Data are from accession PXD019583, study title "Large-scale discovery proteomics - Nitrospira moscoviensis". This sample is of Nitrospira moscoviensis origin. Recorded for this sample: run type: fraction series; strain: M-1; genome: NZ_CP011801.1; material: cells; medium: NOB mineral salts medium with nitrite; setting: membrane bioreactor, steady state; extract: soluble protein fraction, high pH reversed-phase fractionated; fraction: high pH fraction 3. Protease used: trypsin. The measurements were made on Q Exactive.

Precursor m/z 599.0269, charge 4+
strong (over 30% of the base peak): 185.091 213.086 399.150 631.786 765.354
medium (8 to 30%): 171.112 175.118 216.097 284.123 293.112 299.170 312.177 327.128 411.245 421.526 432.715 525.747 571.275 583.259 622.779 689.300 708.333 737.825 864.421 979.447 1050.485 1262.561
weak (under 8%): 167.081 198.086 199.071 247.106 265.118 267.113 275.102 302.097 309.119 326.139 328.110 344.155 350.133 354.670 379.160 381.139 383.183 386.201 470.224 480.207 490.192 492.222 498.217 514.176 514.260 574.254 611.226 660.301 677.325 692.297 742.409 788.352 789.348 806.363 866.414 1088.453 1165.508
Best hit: GLQSQYELPDPDADVGHC(+57.02)VHR (0.99)
Calculated monoisotopic mass: 2392.0866 Da | Cleavages seen: 19 of 20 | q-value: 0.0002 | Protein: Exo-alpha-sialidase (NITMOv2_0447, A0A0K2G7E8) | Residues: 221-241 | Order not shown by the fragments: G1-L2
Identified fragments: 171.11 b2, 175.12 y1, 185.09 internal PD-CO, 198.09 internal QS-H2O, 213.09 internal PD, 216.10 internal QS, 265.12 internal YE-CO, 275.10 internal YE-H2O, 284.12 internal PDA, 293.11 internal YE, 299.17 b3, 302.10 internal DAD, 312.18 y2, 328.11 internal DPD, 344.16 internal QSQ, 354.67 y5 2+, 379.16 internal SQY, 383.18 y6 2+, 386.20 b4, 399.15 internal DPDA, 411.25 y3, 421.53 y11 3+, 432.72 y7 2+, 492.22 y13 3+, 498.22 internal PDADV, 514.26 b5, 525.75 y9 2+, 571.28 y4, 574.25 y10-H2O 2+, 583.26 y10 2+, 611.23 internal PDPDAD, 622.78 y11-H2O 2+, 631.79 y11 2+, 660.30 b6-NH3, 677.33 b6, 689.30 y12 2+, 708.33 y5, 737.83 y13 2+, 765.35 y6, 788.35 b7-H2O, 806.36 b7, 864.42 y7, 979.45 y8, 1050.49 y9, 1165.51 y10, 1262.56 y11